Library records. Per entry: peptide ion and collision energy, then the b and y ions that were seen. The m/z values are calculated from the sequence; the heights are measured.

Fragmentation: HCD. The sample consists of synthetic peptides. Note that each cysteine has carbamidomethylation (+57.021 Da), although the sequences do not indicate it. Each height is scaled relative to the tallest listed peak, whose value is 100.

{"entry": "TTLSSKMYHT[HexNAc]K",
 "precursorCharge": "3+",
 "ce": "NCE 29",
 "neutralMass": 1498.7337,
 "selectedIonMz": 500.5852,
 "MZ": [147.11,203.10,316.19,403.22,525.26,649.33,749.39,912.45,1049.51],
 "rel": [3,21,1,2,2,100,1,1,5],
 "assignment": ["y1","b2","b3","b4","b9++","y9++","b7","b8","b9"]}

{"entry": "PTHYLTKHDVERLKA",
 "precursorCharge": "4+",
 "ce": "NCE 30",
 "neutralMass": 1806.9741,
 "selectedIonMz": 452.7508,
 "MZ": [199.11,218.15,244.17,250.12,306.66,323.18,336.17,357.18,358.23,365.19,365.88,415.74,437.26,484.27,487.34,491.61,499.23,537.30,548.32,570.98,573.65,598.84,612.31,616.38,655.38,713.36,715.45,736.91,830.47,967.53],
 "rel": [13,5,4,4,6,24,17,3,14,4,5,9,8,83,5,12,18,100,15,72,10,34,4,14,24,5,17,44,30,10],
 "assignment": ["b2","y2","y4++","b4++","b5++","y8+++","b3","b6++","y6++","b9+++","y9+++","y7++","y11+++","y8++","y4","y12+++","b4","y13+++","y9++","y14+++","b14+++","y10++","b5","y5","y11++","b6","y6","y12++","y7","y8"]}

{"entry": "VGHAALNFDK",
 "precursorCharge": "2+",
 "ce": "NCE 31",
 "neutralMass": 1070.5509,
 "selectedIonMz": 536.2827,
 "MZ": [147.11,157.10,262.14,294.16,365.19,409.21,436.23,458.24,463.23,486.75,523.25,549.31,636.34,663.36,707.37,778.41,810.43,915.47,925.45,972.49],
 "rel": [22,3,20,46,17,13,13,100,2,53,14,9,13,10,43,67,5,4,6,5],
 "assignment": ["y1","b2","y2","b3","b4","y3","b5","y8++","b9++","y9++","y4","b6","y5","b7","y6","y7","b8","y8","b9","y9"]}

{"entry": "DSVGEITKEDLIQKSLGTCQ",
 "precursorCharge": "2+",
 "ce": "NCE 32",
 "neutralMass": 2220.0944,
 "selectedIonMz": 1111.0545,
 "MZ": [203.07,307.11,359.16,408.15,465.18,488.20,578.26,601.28,665.29,702.33,793.39,822.43,921.45,959.47,960.49,1034.53,1074.49,1147.61,1187.58],
 "rel": [20,100,29,25,40,60,38,36,58,31,64,23,56,35,37,26,60,35,37],
 "assignment": ["b2","y2","b4","y3","y4","b5","y5","b6","y6","b7","y7","b15++","y8","b9","y17++","y9","b10","y10","b11"]}

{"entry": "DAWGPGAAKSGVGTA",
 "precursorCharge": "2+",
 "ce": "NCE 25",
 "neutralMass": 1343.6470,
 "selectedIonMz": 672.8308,
 "MZ": [187.07,191.10,248.12,347.19,373.15,404.21,430.17,458.25,486.76,491.25,499.74,527.22,549.27,577.78,579.80,584.25,615.32,619.34,628.31,655.28,690.38,761.42,818.44,915.49,941.45,972.51,998.47,1097.54,1154.56,1158.59],
 "rel": [7,15,15,2,38,2,86,87,34,6,2,3,3,3,58,4,2,20,13,16,38,11,12,100,3,87,5,17,6,2],
 "assignment": ["b2","y2","y3","y4","b3","y5","b4","y11++","y12++","y6","b11++","b5","b12++","b13++","y13++","b6","y14++","y7","b14++","b7","y8","y9","y10","y11","b10","y12","b11","b12","b13","y13"]}

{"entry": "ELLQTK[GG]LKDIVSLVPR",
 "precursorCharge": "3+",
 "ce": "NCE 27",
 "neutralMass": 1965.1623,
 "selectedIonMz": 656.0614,
 "MZ": [175.12,243.13,272.17,286.18,335.72,356.22,371.24,484.32,513.82,534.82,570.36,571.36,585.32,592.34,648.88,670.42,691.43,698.41,741.95,783.51,798.47,805.98,827.46,862.53,898.54,919.07,940.55,1026.63,1183.67,1296.75],
 "rel": [2,37,9,2,4,9,16,16,13,4,9,100,5,7,11,65,21,9,74,12,3,66,2,81,29,2,4,3,2,2],
 "assignment": ["y1","b2","y2","y5++","y6++","b3","y3","y4","y9++","b8++","y10++","y5","b5","b9++","b10++","y6","y11++","b11++","y12++","y7","b13++","y13++","b6","y14++","y8","y15++","b7","y9","b9","b10"]}